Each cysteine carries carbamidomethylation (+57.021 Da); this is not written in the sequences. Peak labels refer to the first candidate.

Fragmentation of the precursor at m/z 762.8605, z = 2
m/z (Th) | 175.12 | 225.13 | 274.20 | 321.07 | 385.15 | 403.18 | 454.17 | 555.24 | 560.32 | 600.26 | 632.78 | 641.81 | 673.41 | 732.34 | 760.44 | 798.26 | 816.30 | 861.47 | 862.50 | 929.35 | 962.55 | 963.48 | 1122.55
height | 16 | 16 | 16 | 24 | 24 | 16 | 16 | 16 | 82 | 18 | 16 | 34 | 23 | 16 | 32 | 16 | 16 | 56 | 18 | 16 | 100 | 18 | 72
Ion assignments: y9 at 962.55; y5 at 560.32; y10 at 1122.55; y8 at 861.47; y11(2+) at 641.81; y7 at 760.44; int CC at 321.07; b3-18 at 385.15; y6 at 673.41; y11-18(2+) at 632.78; y1 at 175.12; b2-18 at 225.13; b3 at 403.18
Top hit: ELCCTTSISQAVR (prob. 0.99)
Modifications: only the fixed ones; Elemental formula: C60H105N19O23S2; Monoisotopic mass: 1523.7072 Da; Error: -0.5 ppm; Intensity explained: 75%; Bonds covered: 8 of 12

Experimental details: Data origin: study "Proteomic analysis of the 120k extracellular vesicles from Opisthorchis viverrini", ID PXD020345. Sample source (organism): Opisthorchis viverrini. Recorded for this sample: material: 120k extracellular vesicles from adult worm excretory/secretory products; medium: RPMI 1640 with 1% glucose; extract: intravesicular cargo proteins (sonication release); fraction: gel slice 3. Digestion was done with trypsin. Data were collected on TripleTOF 6600.